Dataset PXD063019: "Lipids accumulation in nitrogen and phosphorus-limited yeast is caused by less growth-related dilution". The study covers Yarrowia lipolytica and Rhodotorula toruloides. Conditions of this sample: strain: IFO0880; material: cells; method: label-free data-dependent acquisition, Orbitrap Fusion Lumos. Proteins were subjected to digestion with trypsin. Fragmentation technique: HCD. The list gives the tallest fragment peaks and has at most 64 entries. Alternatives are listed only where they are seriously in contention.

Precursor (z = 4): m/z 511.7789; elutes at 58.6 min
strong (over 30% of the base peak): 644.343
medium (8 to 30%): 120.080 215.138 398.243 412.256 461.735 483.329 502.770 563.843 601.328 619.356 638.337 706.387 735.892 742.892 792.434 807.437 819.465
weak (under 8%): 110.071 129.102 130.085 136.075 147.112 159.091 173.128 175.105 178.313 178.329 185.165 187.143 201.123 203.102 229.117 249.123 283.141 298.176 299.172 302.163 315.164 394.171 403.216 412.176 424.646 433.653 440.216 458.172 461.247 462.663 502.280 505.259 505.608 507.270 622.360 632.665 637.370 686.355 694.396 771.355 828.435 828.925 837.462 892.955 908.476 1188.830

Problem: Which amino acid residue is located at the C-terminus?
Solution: K, that is, lysine.

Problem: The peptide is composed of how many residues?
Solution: Length: 17 residues.

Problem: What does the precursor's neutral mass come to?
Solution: Neutral mass: 2043.086 Da; formula: (m/z − 1.00728) × 4.

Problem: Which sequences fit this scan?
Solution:
* IEREEGGFSRPLLVWQK (prob. 99%)

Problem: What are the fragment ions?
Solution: {"imm F": 120.080, "y1-H2O": 129.102, "y1-NH3": 130.085, "y1": 147.112, "imm W": 159.091, "a2": 215.138, "y3": 461.247, "p-H2O++++": 507.270, "y9++": 563.843, "y15+++": 601.328, "y10++": 637.370, "y16+++": 644.343, "b12++": 686.355, "y12++": 694.396, "b13++": 742.892, "b7": 771.355, "b14++": 792.434}

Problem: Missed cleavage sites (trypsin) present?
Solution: Cleavage did not occur after R3; the total is 1.

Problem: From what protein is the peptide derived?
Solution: RNA methyltransferase (FGENESH: predicted gene_5.135, A0A0K3CAE9, Rhodotorula toruloides), residues 251 to 267.

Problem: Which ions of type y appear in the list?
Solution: y1, y3, y9, y10, y12, y15 and y16.